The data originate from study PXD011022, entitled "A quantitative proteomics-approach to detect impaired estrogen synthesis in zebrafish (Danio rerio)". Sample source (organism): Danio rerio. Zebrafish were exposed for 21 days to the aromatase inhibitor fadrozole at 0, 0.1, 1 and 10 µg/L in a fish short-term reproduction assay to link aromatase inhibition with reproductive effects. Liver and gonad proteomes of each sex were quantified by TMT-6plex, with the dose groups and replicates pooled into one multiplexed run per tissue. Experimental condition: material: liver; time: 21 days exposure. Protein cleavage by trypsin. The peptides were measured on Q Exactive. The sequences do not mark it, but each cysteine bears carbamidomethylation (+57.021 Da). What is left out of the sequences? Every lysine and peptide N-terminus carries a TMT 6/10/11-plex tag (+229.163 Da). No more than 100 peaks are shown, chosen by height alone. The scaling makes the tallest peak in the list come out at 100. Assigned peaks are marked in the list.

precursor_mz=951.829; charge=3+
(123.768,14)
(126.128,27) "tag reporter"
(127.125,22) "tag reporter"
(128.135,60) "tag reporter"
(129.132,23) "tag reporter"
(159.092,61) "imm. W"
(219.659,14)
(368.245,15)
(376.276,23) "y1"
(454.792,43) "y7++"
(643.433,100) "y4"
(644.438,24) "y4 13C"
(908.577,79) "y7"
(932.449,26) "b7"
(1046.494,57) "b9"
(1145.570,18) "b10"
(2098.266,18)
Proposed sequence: NVGETSDGGVWWEGLEPPAPGIK (strong, 90%)
Modifications: only the fixed ones
Chemical formula: C124[13C]8H199N29[15N]2O39
Calculated mass: 2852.4751 Da
Bond coverage: 6 of 22
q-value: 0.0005
Neutral mass: 2852.465 Da